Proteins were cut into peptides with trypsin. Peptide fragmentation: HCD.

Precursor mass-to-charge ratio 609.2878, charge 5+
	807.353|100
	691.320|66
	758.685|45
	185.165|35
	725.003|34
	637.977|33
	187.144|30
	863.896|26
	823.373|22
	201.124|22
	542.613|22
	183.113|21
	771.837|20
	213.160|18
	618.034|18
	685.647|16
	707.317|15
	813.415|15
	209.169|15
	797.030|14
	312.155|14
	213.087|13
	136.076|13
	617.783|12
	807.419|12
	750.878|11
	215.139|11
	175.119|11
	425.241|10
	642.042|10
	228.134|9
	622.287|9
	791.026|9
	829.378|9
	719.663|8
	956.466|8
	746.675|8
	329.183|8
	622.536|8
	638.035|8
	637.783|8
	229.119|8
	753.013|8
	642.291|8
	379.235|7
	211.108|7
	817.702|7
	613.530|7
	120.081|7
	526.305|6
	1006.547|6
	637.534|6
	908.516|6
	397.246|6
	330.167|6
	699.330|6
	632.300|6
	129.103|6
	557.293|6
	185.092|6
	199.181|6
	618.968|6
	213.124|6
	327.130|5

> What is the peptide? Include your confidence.
#1 EVTINPDTTC[Carbamidomethyl]GNDWVC[Carbamidomethyl]EHRWRQIR, probability 0.99

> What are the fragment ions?
y1 (175.119), a2 (201.124), b2-H2O (211.108), b2 (229.119), b3-H2O (312.155), internal NPD (327.130), internal TIN (329.183), b3 (330.167), b4-H2O (425.241), y7²⁺ (526.305), y11³⁺ (542.613), b5 (557.293), y13³⁺ (618.968), y14³⁺ (637.977), y15³⁺ (691.320), y16³⁺ (725.003), y17³⁺ (758.685), y18³⁺ (797.030), y11²⁺ (813.415), y19³⁺ (829.378), y14²⁺ (956.466)

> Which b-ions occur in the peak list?
b2, b3 and b5.